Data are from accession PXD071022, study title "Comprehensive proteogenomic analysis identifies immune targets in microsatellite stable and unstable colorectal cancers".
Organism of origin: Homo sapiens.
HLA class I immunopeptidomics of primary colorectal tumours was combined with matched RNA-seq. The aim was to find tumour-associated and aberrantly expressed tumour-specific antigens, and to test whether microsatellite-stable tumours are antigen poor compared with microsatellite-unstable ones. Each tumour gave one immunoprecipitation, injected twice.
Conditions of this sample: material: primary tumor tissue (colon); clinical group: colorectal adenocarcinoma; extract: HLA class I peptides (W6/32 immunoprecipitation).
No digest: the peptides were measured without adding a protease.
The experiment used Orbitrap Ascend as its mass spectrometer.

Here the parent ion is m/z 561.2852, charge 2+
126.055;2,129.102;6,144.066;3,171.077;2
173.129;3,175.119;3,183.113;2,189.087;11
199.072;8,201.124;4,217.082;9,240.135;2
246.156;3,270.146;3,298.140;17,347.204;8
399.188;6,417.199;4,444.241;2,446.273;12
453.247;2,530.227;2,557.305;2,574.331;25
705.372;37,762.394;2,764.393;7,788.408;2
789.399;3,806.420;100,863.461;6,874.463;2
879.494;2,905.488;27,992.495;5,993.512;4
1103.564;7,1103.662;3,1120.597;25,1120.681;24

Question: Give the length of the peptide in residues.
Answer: The peptide has 10 residues.

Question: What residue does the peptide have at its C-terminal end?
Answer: Arginine (R)

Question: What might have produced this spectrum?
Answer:
  DTVTMQVTAR (confidence 0.99)

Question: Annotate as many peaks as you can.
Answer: 173.129 (internal-TV-CO) | 175.119 (y1) | 183.113 (internal-TV-H2O) | 189.087 (a2) | 199.072 (b2-H2O) | 201.124 (internal-TV) | 217.082 (b2) | 246.156 (y2) | 298.140 (b3-H2O) | 347.204 (y3) | 399.188 (b4-H2O) | 417.199 (b4) | 444.241 (y8-H2O++) | 446.273 (y4) | 453.247 (y8++) | 530.227 (b5-H2O) | 557.305 (y5-NH3) | 574.331 (y5) | 705.372 (y6) | 788.408 (y7-H2O) | 789.399 (y7-NH3) | 806.420 (y7) | 905.488 (y8)

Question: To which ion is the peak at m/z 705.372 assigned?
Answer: The annotation at m/z 705.372 is y6, which stands for the last 6 residues (MQVTAR), charge 1+.

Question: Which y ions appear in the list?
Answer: y1, y2, y3, y4, y5, y6, y7 and y8.

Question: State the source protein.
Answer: Coatomer subunit gamma-1 (COPG1, Q9Y678), residues 850 to 859.

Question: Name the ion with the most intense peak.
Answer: m/z 806.420 corresponds to y7, i.e. the last 7 residues (TMQVTAR), charge 1+.